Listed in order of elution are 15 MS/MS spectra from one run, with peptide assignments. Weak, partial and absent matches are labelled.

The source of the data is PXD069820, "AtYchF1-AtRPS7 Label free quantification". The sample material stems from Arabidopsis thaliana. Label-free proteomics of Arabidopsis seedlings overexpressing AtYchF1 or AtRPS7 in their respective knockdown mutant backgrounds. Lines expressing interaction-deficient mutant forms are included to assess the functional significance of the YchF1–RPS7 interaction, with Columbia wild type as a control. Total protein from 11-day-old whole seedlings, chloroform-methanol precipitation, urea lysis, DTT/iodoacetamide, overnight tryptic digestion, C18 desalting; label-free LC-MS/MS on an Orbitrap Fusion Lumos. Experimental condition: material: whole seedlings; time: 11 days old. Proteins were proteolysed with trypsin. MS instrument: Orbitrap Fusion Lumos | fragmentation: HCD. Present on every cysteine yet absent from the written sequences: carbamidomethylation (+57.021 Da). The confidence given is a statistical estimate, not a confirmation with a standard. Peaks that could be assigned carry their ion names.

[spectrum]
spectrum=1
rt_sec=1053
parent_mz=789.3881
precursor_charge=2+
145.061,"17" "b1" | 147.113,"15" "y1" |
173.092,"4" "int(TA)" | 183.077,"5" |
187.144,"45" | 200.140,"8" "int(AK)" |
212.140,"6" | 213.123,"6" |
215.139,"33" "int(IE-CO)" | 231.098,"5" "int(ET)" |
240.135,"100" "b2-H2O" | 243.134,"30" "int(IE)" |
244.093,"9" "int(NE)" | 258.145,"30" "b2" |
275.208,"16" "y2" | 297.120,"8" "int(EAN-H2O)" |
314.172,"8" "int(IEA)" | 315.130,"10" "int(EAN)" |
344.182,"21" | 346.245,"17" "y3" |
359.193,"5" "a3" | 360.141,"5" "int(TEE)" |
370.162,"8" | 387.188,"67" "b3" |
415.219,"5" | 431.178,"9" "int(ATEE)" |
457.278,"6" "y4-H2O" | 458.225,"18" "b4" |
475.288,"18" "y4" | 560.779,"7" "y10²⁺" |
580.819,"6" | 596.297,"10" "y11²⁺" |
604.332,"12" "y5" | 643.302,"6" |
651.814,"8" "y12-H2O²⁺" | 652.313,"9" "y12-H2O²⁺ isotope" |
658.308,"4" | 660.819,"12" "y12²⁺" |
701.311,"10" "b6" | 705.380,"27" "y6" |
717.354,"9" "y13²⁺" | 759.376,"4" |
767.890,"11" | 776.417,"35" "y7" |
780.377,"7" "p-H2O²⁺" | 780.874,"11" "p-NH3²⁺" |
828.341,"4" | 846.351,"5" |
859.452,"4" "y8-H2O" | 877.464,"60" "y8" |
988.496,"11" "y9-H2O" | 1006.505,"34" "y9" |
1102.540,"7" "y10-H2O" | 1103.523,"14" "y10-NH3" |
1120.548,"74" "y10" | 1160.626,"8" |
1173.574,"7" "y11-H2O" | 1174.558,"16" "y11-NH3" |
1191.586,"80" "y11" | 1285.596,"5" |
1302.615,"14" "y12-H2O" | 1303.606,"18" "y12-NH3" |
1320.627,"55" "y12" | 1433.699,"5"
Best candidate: (carb)-TIEANETATEEAKK [probable]
Calculated monoisotopic mass: 1576.7580 Da

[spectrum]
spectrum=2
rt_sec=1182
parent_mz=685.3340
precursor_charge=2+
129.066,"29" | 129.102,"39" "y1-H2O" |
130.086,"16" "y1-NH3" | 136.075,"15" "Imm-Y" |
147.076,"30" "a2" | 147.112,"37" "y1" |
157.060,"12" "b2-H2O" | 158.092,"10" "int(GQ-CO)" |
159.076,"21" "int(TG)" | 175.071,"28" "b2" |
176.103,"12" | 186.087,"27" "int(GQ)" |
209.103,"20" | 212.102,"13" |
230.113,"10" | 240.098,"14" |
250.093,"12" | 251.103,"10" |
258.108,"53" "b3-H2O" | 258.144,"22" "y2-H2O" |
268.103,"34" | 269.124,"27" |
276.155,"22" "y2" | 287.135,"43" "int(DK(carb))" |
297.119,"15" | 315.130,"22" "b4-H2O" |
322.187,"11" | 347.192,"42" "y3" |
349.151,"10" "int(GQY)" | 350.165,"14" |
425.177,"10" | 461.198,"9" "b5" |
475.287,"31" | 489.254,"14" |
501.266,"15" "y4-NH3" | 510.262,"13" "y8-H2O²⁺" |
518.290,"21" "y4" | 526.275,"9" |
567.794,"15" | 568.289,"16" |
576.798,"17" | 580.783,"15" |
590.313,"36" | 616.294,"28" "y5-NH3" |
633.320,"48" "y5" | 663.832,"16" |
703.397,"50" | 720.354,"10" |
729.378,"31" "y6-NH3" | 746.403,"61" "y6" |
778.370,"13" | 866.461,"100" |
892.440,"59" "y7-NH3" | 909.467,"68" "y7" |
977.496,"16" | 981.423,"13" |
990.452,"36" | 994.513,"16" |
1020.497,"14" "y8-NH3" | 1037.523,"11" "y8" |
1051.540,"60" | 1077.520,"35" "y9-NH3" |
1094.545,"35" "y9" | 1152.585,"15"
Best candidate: SSTGQYLDK(carb)AEK [probable]
Calculated monoisotopic mass: 1368.6521 Da

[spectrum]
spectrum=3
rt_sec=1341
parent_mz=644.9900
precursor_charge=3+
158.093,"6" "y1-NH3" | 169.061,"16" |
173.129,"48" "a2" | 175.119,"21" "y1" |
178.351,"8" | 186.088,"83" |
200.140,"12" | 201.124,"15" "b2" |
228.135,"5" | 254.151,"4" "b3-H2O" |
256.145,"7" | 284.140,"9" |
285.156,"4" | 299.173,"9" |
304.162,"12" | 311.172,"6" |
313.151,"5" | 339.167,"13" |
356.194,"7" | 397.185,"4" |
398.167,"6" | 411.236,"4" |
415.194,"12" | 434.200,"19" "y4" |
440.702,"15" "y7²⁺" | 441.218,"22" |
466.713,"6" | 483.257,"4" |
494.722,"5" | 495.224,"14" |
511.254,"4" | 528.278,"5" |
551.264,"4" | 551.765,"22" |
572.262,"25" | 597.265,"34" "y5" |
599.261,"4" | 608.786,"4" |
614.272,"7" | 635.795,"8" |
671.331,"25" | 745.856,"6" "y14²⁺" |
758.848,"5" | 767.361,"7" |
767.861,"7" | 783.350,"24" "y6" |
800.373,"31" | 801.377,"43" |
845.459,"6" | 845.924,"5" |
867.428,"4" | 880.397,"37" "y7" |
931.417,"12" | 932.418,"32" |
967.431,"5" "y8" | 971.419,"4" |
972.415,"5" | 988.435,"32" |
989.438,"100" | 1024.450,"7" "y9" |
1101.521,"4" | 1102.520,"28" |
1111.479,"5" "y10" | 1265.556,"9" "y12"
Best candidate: TVAK(carb)PKGPSGSPWYGSDR [possible]; else TVAKPK(carb)GPSGSPWYGSDR [unlikely]
These differ only in where the modification sits.

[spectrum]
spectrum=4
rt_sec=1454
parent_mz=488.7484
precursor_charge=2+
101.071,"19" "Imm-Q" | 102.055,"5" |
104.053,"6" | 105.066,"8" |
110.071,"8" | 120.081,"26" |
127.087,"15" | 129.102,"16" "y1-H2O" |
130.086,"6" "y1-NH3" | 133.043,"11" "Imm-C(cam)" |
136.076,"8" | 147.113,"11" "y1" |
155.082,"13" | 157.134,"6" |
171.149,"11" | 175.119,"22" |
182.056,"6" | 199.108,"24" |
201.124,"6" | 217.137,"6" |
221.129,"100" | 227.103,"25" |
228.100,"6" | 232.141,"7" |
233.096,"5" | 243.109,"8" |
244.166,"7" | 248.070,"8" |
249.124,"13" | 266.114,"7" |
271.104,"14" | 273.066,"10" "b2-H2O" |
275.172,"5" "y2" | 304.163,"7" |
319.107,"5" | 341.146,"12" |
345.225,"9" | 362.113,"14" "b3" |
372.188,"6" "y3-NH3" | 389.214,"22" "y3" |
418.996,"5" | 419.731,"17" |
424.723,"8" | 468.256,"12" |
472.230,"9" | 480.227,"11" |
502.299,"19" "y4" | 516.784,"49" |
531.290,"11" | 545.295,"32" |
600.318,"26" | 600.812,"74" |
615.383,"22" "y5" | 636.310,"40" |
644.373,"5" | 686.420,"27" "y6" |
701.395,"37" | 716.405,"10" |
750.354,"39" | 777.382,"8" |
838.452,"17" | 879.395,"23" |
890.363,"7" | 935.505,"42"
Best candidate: (carb)-SCALINQK [possible]

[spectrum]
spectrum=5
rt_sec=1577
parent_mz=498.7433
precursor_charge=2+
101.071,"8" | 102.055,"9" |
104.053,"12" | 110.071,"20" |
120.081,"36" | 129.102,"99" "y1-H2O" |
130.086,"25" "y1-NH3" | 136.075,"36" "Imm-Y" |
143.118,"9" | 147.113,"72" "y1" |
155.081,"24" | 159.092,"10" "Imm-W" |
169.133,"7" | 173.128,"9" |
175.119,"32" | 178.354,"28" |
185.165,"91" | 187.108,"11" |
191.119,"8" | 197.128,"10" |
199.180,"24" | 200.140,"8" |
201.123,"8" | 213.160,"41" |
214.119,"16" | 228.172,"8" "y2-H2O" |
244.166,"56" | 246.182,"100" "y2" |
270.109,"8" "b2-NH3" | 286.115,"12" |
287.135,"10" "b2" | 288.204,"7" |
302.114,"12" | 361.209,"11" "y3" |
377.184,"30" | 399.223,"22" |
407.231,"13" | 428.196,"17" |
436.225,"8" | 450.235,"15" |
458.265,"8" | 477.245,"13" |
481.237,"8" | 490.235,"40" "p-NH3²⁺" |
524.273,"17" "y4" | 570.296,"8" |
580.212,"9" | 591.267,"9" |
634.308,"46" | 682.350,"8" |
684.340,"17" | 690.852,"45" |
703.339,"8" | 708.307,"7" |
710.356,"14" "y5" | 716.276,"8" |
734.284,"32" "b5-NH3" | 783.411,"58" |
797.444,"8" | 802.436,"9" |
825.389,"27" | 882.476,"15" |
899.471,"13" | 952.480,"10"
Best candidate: (carb)-KDWYDVK [possible]; else K(carb)DWYDVK [unlikely]
These differ only in where the modification sits.

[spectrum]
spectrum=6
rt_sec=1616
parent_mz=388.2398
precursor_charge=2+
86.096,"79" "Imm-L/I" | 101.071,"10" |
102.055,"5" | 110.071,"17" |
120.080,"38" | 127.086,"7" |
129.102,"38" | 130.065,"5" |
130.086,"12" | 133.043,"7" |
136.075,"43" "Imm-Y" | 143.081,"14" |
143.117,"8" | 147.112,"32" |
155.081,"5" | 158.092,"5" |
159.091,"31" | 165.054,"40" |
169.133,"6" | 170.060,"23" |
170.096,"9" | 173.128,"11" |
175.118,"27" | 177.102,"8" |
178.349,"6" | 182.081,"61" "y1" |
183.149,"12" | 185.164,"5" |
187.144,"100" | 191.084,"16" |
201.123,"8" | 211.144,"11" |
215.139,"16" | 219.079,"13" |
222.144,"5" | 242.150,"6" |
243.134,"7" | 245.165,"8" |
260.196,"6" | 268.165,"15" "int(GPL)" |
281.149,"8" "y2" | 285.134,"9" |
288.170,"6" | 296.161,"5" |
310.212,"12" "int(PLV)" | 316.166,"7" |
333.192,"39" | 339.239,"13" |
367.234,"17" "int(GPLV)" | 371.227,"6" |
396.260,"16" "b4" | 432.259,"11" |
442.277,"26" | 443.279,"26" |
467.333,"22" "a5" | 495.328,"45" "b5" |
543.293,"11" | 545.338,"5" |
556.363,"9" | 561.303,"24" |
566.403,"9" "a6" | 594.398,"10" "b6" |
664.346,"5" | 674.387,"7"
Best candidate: KGPLVVY [likely]

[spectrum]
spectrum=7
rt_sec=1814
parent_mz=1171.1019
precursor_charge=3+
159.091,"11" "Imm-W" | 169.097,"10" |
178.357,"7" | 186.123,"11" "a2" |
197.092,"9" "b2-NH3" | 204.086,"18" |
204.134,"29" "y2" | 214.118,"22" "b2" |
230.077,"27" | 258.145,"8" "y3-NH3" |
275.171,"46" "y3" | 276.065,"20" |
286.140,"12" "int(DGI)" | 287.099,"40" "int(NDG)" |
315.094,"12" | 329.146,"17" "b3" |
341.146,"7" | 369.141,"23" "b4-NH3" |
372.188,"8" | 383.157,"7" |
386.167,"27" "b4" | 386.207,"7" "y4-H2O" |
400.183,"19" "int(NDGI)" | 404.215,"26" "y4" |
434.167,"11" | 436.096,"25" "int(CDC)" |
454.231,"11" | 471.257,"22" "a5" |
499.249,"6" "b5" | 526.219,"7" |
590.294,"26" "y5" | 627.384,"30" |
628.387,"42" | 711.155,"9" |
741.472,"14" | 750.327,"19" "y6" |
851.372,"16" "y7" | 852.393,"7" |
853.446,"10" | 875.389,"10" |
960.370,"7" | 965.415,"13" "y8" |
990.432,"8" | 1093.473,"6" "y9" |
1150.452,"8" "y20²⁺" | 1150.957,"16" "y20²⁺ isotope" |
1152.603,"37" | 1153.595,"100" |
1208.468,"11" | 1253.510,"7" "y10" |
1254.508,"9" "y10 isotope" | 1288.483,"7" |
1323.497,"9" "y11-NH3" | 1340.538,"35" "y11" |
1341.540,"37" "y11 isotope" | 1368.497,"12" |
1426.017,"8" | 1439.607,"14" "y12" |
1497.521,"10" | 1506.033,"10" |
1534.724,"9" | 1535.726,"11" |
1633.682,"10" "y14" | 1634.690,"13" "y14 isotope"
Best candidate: VNDGICDCCDGSDEYDGHVSCQNTCWEAGK selected as M+3 [confident]
Calculated monoisotopic mass: 3507.2803 Da

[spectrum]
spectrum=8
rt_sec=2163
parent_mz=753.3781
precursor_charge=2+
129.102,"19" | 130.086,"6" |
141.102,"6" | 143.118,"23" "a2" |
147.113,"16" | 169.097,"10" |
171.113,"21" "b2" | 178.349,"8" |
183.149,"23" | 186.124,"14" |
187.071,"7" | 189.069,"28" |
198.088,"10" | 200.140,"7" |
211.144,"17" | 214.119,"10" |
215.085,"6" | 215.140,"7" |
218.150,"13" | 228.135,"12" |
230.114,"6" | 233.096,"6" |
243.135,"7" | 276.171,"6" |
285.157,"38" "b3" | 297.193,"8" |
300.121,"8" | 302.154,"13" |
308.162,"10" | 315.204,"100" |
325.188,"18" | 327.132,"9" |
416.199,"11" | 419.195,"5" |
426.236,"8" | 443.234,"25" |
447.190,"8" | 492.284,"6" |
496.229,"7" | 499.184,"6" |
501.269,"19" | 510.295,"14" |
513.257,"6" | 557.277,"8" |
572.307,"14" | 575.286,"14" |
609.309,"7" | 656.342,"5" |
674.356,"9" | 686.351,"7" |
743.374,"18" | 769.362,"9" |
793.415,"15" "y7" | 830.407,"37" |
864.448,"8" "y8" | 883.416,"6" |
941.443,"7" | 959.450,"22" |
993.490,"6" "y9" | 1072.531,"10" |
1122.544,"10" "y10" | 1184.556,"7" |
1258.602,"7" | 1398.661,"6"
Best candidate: AVNVEEAPSDFKVT [probable]
Calculated monoisotopic mass: 1504.7409 Da

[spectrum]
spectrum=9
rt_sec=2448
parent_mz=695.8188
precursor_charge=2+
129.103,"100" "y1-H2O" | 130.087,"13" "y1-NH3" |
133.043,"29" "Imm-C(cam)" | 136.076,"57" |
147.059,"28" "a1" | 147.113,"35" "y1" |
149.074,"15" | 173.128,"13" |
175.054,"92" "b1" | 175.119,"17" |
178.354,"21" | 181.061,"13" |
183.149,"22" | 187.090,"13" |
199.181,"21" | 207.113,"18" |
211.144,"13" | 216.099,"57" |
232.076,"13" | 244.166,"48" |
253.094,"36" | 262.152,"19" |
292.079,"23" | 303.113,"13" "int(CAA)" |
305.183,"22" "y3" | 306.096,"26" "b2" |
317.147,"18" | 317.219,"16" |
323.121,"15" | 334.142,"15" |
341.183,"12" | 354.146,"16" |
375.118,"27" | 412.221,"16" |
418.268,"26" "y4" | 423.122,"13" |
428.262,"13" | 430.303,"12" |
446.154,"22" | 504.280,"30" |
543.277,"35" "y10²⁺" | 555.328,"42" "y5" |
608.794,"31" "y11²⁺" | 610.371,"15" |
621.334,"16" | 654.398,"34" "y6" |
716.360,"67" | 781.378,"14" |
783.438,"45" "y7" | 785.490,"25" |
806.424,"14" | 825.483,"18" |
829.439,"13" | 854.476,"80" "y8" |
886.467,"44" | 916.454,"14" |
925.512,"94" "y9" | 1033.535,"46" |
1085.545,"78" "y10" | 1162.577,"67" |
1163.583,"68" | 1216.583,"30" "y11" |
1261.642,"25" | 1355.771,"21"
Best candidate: (carb)-MMCAAEVHLGTK [probable]
Calculated monoisotopic mass: 1389.6203 Da

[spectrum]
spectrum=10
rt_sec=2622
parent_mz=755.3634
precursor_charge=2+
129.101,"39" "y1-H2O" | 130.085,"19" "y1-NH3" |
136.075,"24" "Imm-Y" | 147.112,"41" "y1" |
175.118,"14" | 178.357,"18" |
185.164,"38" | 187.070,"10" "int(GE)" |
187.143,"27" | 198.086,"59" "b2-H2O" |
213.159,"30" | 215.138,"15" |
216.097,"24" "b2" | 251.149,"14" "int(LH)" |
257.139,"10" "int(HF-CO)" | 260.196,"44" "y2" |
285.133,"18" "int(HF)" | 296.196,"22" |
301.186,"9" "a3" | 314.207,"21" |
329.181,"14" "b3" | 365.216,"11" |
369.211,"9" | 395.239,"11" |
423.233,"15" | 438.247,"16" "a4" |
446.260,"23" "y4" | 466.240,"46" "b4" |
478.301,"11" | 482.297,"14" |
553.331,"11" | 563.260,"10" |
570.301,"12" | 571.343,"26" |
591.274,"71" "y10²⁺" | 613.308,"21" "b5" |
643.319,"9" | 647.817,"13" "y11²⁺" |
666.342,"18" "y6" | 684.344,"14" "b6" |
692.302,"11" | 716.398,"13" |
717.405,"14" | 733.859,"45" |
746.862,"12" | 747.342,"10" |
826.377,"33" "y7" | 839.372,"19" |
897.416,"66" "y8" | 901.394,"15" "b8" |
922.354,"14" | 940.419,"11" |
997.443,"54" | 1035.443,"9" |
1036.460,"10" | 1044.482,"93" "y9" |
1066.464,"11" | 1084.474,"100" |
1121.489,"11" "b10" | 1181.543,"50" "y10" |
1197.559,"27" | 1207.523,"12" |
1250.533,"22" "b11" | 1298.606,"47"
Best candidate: (carb)-TALHFACGYGELK [probable]
Calculated monoisotopic mass: 1508.7082 Da

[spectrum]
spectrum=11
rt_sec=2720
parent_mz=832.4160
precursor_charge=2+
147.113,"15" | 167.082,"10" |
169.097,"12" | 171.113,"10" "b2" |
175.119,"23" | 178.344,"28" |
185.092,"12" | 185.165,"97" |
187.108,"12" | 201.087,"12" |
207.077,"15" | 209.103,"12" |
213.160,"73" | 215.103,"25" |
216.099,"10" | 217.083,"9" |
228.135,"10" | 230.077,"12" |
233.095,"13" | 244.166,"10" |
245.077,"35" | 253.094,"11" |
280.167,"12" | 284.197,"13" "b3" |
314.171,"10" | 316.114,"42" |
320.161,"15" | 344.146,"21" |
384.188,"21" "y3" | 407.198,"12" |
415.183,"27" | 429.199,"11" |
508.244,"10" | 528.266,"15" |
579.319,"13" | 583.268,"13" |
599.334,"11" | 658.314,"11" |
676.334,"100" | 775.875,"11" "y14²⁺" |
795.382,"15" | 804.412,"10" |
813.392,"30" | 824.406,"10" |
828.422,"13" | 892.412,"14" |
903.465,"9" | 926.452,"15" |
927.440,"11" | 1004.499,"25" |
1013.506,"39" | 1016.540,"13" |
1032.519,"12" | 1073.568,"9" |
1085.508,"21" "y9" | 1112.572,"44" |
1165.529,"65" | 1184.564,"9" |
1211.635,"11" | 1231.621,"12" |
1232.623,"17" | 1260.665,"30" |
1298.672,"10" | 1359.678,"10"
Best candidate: IGIAHSPAWFEAHDL [possible]

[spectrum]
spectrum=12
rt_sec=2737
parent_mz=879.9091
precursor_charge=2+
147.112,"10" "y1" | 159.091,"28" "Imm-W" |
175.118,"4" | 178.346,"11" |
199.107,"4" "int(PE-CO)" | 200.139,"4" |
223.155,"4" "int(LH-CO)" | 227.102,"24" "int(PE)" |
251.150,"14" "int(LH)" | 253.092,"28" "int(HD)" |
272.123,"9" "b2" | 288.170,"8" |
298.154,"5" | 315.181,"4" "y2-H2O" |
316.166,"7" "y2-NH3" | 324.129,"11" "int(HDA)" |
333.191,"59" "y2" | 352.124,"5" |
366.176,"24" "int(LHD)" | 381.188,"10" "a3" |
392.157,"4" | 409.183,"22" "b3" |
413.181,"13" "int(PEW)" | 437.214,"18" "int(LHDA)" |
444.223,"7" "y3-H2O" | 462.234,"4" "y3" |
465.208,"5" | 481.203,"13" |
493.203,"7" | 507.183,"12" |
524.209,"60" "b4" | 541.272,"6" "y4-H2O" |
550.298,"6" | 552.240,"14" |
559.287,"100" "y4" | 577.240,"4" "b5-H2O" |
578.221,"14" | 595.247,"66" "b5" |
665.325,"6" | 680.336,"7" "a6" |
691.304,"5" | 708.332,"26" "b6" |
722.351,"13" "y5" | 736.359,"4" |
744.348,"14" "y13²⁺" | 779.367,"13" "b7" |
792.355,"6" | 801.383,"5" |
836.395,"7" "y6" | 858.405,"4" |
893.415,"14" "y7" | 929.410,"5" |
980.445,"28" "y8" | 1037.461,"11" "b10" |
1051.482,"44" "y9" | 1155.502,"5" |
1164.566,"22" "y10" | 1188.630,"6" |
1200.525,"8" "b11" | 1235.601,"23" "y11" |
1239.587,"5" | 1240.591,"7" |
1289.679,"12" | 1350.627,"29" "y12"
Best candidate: (carb)-DLHDAIASGNYPEWK [probable]
Calculated monoisotopic mass: 1757.8009 Da

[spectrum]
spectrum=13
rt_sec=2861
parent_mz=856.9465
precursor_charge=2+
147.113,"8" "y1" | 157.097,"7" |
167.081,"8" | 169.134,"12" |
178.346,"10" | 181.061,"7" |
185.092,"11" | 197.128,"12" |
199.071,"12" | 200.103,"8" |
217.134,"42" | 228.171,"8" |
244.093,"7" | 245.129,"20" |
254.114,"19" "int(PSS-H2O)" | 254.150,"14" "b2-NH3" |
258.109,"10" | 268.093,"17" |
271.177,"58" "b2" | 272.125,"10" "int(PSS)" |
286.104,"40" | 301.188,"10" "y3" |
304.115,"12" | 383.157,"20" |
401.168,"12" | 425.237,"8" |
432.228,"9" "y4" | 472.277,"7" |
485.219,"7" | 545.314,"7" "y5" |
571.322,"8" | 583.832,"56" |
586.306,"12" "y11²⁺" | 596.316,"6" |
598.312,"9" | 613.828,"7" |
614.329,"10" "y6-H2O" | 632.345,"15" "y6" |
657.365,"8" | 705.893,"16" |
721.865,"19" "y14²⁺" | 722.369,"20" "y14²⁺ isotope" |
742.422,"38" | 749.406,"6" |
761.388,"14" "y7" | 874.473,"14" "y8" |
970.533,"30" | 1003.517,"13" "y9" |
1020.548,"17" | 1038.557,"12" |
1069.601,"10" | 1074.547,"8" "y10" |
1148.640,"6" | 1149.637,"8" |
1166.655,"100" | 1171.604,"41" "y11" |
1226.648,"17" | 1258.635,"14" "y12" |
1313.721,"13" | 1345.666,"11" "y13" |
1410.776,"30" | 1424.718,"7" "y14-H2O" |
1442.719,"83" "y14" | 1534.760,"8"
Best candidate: VK(carb)PSSPAELESLMGPK [probable]
Calculated monoisotopic mass: 1711.8815 Da

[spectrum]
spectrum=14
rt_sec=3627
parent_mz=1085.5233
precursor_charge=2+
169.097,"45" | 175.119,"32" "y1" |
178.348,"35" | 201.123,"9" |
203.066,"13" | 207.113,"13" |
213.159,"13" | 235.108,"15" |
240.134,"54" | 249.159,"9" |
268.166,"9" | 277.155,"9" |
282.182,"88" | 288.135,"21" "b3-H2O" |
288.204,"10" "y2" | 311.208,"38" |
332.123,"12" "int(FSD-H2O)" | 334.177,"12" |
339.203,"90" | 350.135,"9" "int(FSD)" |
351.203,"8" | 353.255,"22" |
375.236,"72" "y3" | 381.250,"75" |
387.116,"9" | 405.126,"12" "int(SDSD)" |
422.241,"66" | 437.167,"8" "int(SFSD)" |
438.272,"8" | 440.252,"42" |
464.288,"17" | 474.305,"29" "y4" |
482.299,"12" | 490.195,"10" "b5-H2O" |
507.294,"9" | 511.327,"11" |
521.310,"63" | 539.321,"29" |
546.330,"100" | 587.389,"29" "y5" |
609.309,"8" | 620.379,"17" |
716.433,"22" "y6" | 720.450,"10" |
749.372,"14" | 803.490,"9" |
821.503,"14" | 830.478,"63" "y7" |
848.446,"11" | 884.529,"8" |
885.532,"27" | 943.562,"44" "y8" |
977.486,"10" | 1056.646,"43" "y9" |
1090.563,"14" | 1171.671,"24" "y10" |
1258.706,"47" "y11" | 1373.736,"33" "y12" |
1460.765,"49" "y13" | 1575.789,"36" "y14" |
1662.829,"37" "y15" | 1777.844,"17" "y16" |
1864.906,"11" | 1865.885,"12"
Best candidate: ASFSDSDSDSDLLNELVSLR [probable]
Calculated monoisotopic mass: 2169.0073 Da

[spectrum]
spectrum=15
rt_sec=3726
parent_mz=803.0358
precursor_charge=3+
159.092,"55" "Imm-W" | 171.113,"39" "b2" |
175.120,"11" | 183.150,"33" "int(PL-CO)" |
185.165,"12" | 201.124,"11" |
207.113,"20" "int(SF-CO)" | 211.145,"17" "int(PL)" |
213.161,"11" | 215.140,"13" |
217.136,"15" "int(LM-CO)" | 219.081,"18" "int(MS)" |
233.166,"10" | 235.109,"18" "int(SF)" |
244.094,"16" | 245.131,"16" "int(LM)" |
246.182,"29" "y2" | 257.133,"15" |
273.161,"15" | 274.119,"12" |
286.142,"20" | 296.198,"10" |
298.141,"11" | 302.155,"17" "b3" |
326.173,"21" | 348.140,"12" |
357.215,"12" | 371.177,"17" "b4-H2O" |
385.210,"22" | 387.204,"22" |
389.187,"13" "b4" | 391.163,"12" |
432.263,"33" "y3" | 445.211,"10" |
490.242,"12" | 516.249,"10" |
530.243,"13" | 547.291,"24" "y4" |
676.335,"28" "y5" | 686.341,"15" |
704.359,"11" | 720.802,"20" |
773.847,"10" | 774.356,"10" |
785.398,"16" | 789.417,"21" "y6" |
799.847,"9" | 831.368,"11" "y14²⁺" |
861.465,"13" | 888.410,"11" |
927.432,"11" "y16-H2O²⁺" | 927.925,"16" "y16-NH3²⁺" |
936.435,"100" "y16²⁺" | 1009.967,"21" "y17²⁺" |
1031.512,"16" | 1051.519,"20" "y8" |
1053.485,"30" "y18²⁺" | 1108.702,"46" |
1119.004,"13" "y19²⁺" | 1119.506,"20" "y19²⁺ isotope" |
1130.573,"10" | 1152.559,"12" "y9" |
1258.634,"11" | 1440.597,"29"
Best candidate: GLMSFPLDGNNSTDFIEDWVK plus a sodium ion in place of a proton (+21.982 Da), site not determined [probable]